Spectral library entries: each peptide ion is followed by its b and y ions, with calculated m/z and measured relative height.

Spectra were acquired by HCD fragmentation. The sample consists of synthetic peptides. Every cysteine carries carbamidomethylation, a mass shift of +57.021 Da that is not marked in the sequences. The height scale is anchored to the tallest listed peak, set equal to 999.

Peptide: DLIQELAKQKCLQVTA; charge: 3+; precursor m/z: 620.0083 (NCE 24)
191.103 / 999 = y2+
229.118 / 399 = b2+
290.171 / 85 = y3+
342.202 / 188 = b3+
418.230 / 15 = y4+
456.263 / 13 = b8++
470.261 / 57 = b4+
538.300 / 38 = y9++
573.819 / 17 = y10++
599.304 / 139 = b5+
630.361 / 29 = y11++
664.356 / 70 = b11++
694.882 / 100 = y12++
712.388 / 125 = b6+
720.898 / 164 = b12++
758.911 / 308 = y13++
783.425 / 158 = b7+
784.927 / 594 = b13++
815.453 / 335 = y14++
819.439 / 12 = y7+
834.461 / 891 = b14++
884.985 / 148 = b15++
911.520 / 14 = b8+
1039.578 / 29 = b9+

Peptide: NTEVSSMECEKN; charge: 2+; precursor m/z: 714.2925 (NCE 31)
133.061 / 80 = y1+
216.098 / 983 = b2+
261.156 / 212 = y2+
345.140 / 434 = b3+
390.198 / 67 = y3+
444.209 / 158 = b4+
531.241 / 37 = b5+
550.229 / 181 = y4+
679.272 / 169 = y5+
810.312 / 137 = y6+
897.344 / 341 = y7+
984.376 / 999 = y8+
1083.445 / 517 = y9+
1212.487 / 331 = y10+

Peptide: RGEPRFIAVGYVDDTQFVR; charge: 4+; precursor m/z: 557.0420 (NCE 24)
175.119 / 71 = y1+
211.132 / 2 = y3++
274.187 / 71 = y2+
275.161 / 16 = y4++
325.685 / 39 = y5++
342.866 / 2 = b9+++
343.172 / 24 = b3+
361.873 / 9 = b10+++
383.198 / 18 = y6++
416.228 / 17 = b11+++
421.256 / 188 = y3+
428.743 / 7 = b7++
440.712 / 19 = y7++
449.251 / 19 = b12+++
464.262 / 33 = b8++
487.593 / 3 = b13+++
490.246 / 54 = y8++
513.796 / 85 = b9++
525.935 / 4 = b14+++
542.307 / 481 = b10++
549.314 / 167 = y4+
559.618 / 59 = b15+++
600.288 / 3 = y10++
623.838 / 999 = b11++
650.362 / 84 = y5+
671.346 / 7 = y17+++
673.372 / 231 = b12++
730.886 / 89 = b13++
765.389 / 71 = y6+
788.399 / 104 = b14++
838.923 / 24 = b15++
880.416 / 203 = y7+
902.952 / 24 = b16++
976.487 / 7 = b17++
979.484 / 16 = y8+

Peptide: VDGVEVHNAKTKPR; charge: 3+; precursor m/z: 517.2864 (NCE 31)
175.119 / 15 = y1+
215.103 / 179 = b2+
251.161 / 5 = y4++
272.124 / 126 = b3+
272.172 / 39 = y2+
315.208 / 6 = y5++
350.727 / 3 = y6++
371.193 / 19 = b4+
400.267 / 20 = y3+
407.748 / 28 = y7++
476.278 / 189 = y8++
500.235 / 21 = b5+
501.314 / 59 = y4+
525.812 / 189 = y9++
590.333 / 543 = y10++
629.409 / 33 = y5+
639.867 / 88 = y11++
668.378 / 847 = y12++
700.446 / 38 = y6+
725.892 / 999 = y13++
814.489 / 73 = y7+
951.548 / 54 = y8+
1050.617 / 9 = y9+

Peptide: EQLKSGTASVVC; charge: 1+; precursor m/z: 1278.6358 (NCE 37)
179.048 / 131 = y1+
258.108 / 999 = b2+
278.117 / 115 = y2+
371.193 / 205 = b3+
499.287 / 38 = b4+
586.320 / 146 = b5+
643.341 / 51 = b6+

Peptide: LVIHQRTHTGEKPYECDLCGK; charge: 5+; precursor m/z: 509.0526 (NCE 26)
147.113 / 167 = y1+
204.134 / 268 = y2+
213.160 / 687 = b2+
329.195 / 63 = b8+++
364.165 / 830 = y3+
376.657 / 105 = y6++
477.249 / 438 = y4+
519.562 / 119 = y13+++
554.302 / 102 = b14+++
571.236 / 93 = y9++
592.276 / 358 = y5+
597.316 / 293 = b15+++
650.660 / 73 = b16+++
689.002 / 999 = b17+++
693.651 / 390 = y17+++
726.697 / 136 = b18+++
728.316 / 220 = y12++
739.337 / 261 = y18+++
752.307 / 202 = y6+
778.840 / 104 = y13++

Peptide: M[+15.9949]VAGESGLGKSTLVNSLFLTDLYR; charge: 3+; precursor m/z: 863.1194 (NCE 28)
175.119 / 103 = y1+
247.111 / 719 = b2+
318.148 / 622 = b3+
338.182 / 111 = y2+
375.170 / 64 = b4+
451.266 / 180 = y3+
464.250 / 20 = y7++
473.737 / 8 = b10++
504.212 / 180 = b5+
517.253 / 28 = b11++
520.792 / 8 = y8++
566.293 / 189 = y4+
567.777 / 75 = b12++
591.244 / 74 = b6+
624.319 / 120 = b13++
648.266 / 34 = b7+
667.341 / 534 = y5+
673.853 / 112 = b14++
727.406 / 13 = y12++
730.874 / 67 = b15++
761.350 / 111 = b8+
774.390 / 191 = b16++
780.425 / 593 = y6+
818.371 / 30 = b9+
821.446 / 12 = y14++
830.932 / 43 = b17++
885.493 / 20 = y15++
904.467 / 37 = b18++
914.004 / 107 = y16++
927.493 / 999 = y7+
946.466 / 18 = b10+
970.546 / 33 = y17++
999.057 / 70 = y18++
1040.578 / 209 = y8+
1042.573 / 185 = y19++
1107.094 / 44 = y20++
1127.609 / 288 = y9+
1134.546 / 46 = b12+
1135.605 / 286 = y21++
1171.124 / 408 = y22++
1220.658 / 32 = y23++
1241.652 / 347 = y10+
1247.630 / 72 = b13+
1340.721 / 109 = y11+
1346.698 / 69 = b14+
1453.805 / 25 = y12+
1460.741 / 13 = b15+
1554.853 / 23 = y13+
1641.885 / 42 = y14+

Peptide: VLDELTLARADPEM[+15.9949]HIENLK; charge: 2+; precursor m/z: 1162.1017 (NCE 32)
213.160 / 51 = b2+
374.240 / 115 = y3+
457.229 / 36 = b4+
503.282 / 245 = y4+
616.366 / 117 = y5+
753.425 / 85 = y6+
854.422 / 124 = b15++
910.964 / 63 = b16++
975.485 / 71 = b17++
998.512 / 69 = y17++
1032.507 / 166 = b18++
1082.620 / 62 = b10+
1089.049 / 146 = b19++
1126.556 / 362 = y9+
1197.647 / 999 = b11+
1423.743 / 73 = b13+
1570.778 / 45 = b14+

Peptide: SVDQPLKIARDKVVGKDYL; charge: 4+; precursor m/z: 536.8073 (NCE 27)
132.102 / 68 = y1+
187.108 / 154 = b2+
295.165 / 12 = y2+
302.135 / 12 = b3+
347.692 / 6 = y6++
398.228 / 5 = y10+++
430.193 / 8 = b4+
484.284 / 6 = b13+++
502.300 / 8 = y13+++
517.307 / 15 = b14+++
518.787 / 5 = y9++
536.314 / 533 = b15+++
572.345 / 172 = y15+++
595.309 / 44 = y5+
615.031 / 43 = y16+++
617.355 / 10 = b17+++
632.356 / 17 = y11++
653.374 / 999 = y17+++
671.709 / 24 = b18+++
676.388 / 20 = b12++
686.397 / 84 = y18+++
688.898 / 28 = y12++
694.377 / 26 = y6+
752.946 / 24 = y13++
775.457 / 12 = b14++
793.445 / 12 = y7+
809.488 / 7 = y14++
858.014 / 99 = y15++